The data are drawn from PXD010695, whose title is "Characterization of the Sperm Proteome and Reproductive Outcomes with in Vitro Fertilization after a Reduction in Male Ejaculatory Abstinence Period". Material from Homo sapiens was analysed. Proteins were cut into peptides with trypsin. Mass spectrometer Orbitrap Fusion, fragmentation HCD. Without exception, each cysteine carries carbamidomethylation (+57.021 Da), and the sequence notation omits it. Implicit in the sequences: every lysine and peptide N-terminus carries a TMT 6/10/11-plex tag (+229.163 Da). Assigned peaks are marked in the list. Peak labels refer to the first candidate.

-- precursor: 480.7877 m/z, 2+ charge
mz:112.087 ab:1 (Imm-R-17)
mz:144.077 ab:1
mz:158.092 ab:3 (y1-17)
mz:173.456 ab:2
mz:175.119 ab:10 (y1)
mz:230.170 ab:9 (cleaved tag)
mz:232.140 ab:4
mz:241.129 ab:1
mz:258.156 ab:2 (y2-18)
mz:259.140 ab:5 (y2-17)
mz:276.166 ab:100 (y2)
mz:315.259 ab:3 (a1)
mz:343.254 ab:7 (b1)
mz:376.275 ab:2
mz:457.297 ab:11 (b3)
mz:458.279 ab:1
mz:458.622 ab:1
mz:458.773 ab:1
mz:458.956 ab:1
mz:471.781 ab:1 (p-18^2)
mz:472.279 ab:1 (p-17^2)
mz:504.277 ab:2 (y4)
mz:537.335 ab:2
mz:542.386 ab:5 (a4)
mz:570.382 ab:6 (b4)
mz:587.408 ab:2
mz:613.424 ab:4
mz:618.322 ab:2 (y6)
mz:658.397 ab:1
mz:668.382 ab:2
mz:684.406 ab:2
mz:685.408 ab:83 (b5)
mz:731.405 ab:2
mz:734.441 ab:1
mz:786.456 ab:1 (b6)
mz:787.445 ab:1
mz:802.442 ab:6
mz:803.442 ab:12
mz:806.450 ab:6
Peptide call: LGGLDTR
Estimated confidence: low, 55%